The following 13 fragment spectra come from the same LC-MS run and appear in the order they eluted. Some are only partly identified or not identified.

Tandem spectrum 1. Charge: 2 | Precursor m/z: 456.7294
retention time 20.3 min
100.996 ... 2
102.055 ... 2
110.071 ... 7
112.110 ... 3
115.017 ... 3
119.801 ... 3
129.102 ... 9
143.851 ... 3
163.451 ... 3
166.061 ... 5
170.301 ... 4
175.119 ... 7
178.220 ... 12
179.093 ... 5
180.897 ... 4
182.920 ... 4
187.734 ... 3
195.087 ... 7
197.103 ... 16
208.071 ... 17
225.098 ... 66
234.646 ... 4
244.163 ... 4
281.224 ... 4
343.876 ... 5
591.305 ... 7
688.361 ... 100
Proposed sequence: HSSPITDR
Estimated confidence: leaning, 65%
Matched peaks: 110.07 is H immonium | 175.12 is y1 | 197.10 is a2 | 225.10 is b2 | 688.36 is y6

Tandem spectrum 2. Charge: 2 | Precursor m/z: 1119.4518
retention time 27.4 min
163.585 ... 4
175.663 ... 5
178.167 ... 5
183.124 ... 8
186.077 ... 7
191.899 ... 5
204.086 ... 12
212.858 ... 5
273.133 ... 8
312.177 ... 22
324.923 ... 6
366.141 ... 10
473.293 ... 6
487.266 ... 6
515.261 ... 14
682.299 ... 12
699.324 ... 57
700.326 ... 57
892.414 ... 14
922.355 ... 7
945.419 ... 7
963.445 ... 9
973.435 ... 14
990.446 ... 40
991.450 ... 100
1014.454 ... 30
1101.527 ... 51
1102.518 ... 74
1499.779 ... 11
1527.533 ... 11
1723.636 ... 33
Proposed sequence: TLYHPVSGSC(cam)MDC(cam)SESDHR
Estimated confidence: tentative, 60%
Matched peaks: 312.18 is y2 | 487.27 is a4 | 515.26 is b4 | 922.36 is y16-NH3++ | 1102.52 is b10 | 1527.53 is y13 | 1723.64 is y15

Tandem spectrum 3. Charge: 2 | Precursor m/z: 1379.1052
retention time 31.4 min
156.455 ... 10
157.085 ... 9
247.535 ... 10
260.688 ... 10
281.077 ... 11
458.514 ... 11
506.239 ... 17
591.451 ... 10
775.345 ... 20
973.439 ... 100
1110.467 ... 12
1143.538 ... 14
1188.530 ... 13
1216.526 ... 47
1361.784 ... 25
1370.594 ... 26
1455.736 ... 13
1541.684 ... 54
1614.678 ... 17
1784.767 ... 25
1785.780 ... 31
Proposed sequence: SSEKNEDFAAHPGEDAVPTGPDC(cam)QAK
Estimated confidence: tentative, 60%
Matched peaks: 506.24 is y4 | 775.35 is y7 | 973.44 is y9 | 1143.54 is y11 | 1188.53 is a11 | 1216.53 is b11 | 1370.59 is b13 | 1541.68 is y15 | 1614.68 is b15 | 1784.77 is b17 | 1785.78 is b17 M+1

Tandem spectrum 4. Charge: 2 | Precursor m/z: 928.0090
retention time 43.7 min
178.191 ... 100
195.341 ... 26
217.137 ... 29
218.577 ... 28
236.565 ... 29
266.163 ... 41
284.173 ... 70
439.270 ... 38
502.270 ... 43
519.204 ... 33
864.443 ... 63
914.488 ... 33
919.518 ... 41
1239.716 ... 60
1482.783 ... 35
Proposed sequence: MLKENPEEKLFIVHK
Estimated confidence: fairly confident, 90%
Matched peaks: 217.14 is a2 | 266.16 is y2-H2O | 284.17 is y2 | 502.27 is b4 | 1239.72 is y10 | 1482.78 is y12

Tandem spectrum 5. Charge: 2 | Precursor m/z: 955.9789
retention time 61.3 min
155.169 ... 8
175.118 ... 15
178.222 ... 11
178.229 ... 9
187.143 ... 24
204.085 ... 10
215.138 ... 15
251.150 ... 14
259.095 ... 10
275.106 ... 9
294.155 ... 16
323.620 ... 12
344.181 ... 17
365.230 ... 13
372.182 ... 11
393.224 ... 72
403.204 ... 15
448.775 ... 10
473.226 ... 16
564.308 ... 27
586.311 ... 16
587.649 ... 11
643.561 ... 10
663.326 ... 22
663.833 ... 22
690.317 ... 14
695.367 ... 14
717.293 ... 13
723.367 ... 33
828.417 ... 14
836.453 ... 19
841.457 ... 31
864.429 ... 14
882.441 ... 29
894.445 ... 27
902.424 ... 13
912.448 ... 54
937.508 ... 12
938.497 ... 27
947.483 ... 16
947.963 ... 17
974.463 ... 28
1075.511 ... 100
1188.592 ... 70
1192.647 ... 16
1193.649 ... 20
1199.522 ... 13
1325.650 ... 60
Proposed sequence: TLEELHLTGNLSAENNR
Estimated confidence: confident, 99%
Matched peaks: 175.12 is y1 | 187.14 is a2 | 215.14 is b2 | 251.15 is int. LH | 259.10 is int. EE | 344.18 is b3 | 403.20 is y3 | 473.23 is b4 | 586.31 is b5 | 663.33 is y12++ | 663.83 is y12++ M+1 | 690.32 is y6 | 695.37 is a6 | 723.37 is b6 | 836.45 is b7 | 937.51 is b8 | 947.48 is precursor-NH3++ | 974.46 is y9 | 1075.51 is y10 | 1188.59 is y11 | 1325.65 is y12

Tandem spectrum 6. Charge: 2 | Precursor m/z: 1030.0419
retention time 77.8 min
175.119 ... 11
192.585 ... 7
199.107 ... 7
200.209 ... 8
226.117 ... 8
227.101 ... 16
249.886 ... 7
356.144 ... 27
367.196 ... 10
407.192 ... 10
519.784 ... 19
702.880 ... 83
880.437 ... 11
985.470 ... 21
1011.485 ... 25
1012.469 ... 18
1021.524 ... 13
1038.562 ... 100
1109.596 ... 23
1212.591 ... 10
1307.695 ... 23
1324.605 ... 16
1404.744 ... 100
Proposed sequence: VSLPEEPPTAPPQNVIASGR
Estimated confidence: fairly confident, 90%
Matched peaks: 175.12 is y1 | 199.11 is int. PT | 226.12 is int. PQ | 227.10 is int. PE | 356.14 is int. PEE | 367.20 is int. PPTA | 519.78 is y10++ | 702.88 is y14++ | 880.44 is y17++ | 1021.52 is b10 | 1038.56 is y10 | 1109.60 is y11 | 1307.70 is y13 | 1404.74 is y14

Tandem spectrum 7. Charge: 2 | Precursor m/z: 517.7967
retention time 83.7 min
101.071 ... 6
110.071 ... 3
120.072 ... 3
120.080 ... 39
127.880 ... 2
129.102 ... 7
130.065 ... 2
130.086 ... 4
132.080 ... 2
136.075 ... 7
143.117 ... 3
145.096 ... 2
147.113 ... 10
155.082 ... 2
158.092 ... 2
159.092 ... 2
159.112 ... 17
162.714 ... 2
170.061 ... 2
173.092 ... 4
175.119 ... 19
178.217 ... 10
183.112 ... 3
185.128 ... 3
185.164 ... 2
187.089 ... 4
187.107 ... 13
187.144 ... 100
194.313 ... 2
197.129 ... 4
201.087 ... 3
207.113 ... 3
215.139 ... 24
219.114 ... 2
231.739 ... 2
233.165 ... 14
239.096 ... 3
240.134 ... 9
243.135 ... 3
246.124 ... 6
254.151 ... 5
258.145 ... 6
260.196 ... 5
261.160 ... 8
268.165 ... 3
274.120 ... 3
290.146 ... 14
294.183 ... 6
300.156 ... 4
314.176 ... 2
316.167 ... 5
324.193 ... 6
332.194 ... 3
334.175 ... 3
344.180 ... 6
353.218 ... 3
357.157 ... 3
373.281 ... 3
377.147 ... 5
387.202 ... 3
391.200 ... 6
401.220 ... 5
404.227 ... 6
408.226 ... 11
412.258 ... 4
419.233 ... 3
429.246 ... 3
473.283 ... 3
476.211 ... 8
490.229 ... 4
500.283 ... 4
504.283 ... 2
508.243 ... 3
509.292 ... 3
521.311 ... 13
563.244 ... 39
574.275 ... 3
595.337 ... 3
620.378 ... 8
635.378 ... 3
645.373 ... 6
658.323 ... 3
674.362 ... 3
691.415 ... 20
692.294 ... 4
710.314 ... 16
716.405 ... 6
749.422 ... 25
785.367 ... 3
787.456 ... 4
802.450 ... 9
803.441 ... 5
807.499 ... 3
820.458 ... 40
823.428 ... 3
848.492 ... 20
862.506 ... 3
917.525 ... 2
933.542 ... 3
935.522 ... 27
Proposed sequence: TLEAVLNFK
Estimated confidence: confident, 99%
Matched peaks: 120.08 is F immonium | 129.10 is y1-H2O | 130.09 is y1-NH3 | 147.11 is y1 | 173.09 is int. EA-CO | 187.14 is a2 | 197.13 is b2-H2O | 201.09 is int. EA | 215.14 is b2 | 243.14 is int. LE | 261.16 is y4++ | 294.18 is y2 | 300.16 is int. EAV | 344.18 is b3 | 391.20 is y3-NH3 | 408.23 is y3 | 504.28 is y4-NH3 | 509.29 is precursor-NH3++ | 521.31 is y4 | 620.38 is y5 | 691.42 is y6 | 802.45 is y7-H2O | 803.44 is y7-NH3 | 820.46 is y7 | 933.54 is y8

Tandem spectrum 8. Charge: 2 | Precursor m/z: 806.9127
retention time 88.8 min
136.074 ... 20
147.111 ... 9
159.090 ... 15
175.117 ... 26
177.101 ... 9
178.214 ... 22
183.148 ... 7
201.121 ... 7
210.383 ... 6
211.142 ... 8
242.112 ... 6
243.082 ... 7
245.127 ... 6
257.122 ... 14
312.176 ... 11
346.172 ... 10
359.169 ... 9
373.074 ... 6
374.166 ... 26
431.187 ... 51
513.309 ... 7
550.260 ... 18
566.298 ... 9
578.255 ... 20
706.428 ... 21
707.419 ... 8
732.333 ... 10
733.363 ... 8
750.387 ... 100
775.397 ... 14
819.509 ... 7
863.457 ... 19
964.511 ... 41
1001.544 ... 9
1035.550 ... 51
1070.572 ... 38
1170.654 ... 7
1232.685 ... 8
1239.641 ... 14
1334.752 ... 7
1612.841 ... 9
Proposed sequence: (pyro)-QYVGFATLPNQVHR
Estimated confidence: fairly confident, 90%
Matched peaks: 136.07 is Y immonium | 175.12 is y1 | 183.15 is int. LP-CO | 211.14 is int. LP | 312.18 is y2 | 346.17 is a3 | 374.17 is b3 | 431.19 is b4 | 550.26 is a5 | 578.26 is b5 | 732.33 is b7-H2O | 733.36 is y6-NH3 | 750.39 is y6 | 964.51 is y8 | 1035.55 is y9 | 1239.64 is y11

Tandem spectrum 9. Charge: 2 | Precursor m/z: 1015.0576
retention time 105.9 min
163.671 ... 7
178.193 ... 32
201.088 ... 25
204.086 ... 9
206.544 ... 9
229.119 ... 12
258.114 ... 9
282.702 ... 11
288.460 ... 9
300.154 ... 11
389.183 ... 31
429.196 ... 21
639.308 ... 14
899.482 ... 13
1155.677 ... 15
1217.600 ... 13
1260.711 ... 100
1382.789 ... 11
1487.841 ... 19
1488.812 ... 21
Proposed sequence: AEVEINIPVTFHGLFKKS
Estimated confidence: fairly confident, 90%
Matched peaks: 201.09 is b2 | 229.12 is int. EV | 300.15 is b3 | 429.20 is b4 | 639.31 is b6-NH3 | 1260.71 is y11 | 1487.84 is y13

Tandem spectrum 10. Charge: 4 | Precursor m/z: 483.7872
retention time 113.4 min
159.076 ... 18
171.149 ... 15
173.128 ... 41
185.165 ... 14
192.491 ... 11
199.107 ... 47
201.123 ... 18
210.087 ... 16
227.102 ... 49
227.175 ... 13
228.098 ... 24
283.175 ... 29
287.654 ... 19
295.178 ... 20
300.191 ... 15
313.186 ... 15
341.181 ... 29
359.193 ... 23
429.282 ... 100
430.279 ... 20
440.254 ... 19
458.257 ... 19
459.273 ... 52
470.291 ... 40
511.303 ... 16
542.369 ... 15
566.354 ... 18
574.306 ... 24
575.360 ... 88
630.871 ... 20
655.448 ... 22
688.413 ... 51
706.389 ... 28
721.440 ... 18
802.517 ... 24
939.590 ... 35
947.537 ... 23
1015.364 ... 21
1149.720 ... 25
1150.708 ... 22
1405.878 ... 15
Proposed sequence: GTSIVVPEPLHFLLPGKK
Estimated confidence: confident, 99%
Matched peaks: 159.08 is b2 | 173.13 is int. SI-CO | 199.11 is int. PE-CO | 201.12 is int. SI | 227.10 is int. PE | 227.18 is int. LL | 228.10 is b3-H2O | 283.18 is int. PGK | 300.19 is int. SIV | 341.18 is b4-H2O | 359.19 is b4 | 429.28 is y4 | 440.25 is b5-H2O | 458.26 is b5 | 459.27 is y12+++ | 470.29 is y8++ | 511.30 is int. LHFL | 542.37 is y5 | 575.36 is y10++ | 630.87 is y11-H2O++ | 655.45 is y6 | 688.41 is y12++ | 721.44 is int. PLHFLL | 802.52 is y7 | 939.59 is y8 | 1149.72 is y10

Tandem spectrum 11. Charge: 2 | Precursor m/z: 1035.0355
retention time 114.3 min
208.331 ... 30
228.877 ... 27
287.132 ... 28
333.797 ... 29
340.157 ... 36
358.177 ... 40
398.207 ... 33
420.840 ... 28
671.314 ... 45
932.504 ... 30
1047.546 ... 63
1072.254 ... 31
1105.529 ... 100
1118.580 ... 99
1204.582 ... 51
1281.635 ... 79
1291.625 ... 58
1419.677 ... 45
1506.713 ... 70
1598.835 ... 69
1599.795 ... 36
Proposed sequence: GQTALGFLYASGLGVNSSQAK
Estimated confidence: fairly confident, 90%
Matched peaks: 287.13 is b3 | 340.16 is b4-H2O | 358.18 is b4 | 1047.55 is y11 | 1118.58 is y12 | 1281.64 is y13 | 1598.84 is y16

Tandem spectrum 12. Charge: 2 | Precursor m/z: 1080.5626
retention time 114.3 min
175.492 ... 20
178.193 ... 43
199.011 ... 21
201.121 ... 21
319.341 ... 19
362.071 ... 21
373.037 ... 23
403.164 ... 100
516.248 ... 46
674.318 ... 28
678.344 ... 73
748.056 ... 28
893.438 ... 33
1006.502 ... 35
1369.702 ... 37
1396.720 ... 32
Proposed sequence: LVEDIGHELTYVLPYEAAK
Estimated confidence: fairly confident, 90%
Matched peaks: 201.12 is y2-NH3 | 678.34 is y6 | 893.44 is b8 | 1006.50 is b9 | 1369.70 is b12 | 1396.72 is y12

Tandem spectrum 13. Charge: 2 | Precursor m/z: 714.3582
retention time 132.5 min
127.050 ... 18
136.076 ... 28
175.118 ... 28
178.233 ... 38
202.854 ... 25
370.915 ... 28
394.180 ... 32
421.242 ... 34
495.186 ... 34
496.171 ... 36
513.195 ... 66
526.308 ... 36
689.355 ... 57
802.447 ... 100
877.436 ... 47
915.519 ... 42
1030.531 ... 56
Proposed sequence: (pyro)-QNTADILQDLTGR
Estimated confidence: fairly confident, 90%
Matched peaks: 175.12 is y1 | 495.19 is b5-H2O | 496.17 is b5-NH3 | 513.20 is b5 | 689.36 is y6 | 802.45 is y7 | 915.52 is y8

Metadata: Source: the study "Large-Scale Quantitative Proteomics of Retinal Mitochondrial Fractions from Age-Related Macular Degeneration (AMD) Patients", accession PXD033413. organism=Homo sapiens. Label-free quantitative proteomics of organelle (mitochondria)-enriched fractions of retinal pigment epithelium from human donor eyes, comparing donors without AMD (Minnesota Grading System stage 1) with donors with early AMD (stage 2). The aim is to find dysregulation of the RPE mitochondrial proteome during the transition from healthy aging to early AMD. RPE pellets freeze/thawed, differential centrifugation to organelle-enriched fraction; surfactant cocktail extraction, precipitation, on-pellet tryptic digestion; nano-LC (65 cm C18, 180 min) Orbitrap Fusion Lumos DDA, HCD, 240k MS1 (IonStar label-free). Experimental condition: material: retinal pigment epithelium, organelle-enriched fraction; clinical group: no AMD (Minnesota Grading System stage 1). Protein digestion was performed with trypsin. Run on Orbitrap Fusion Lumos.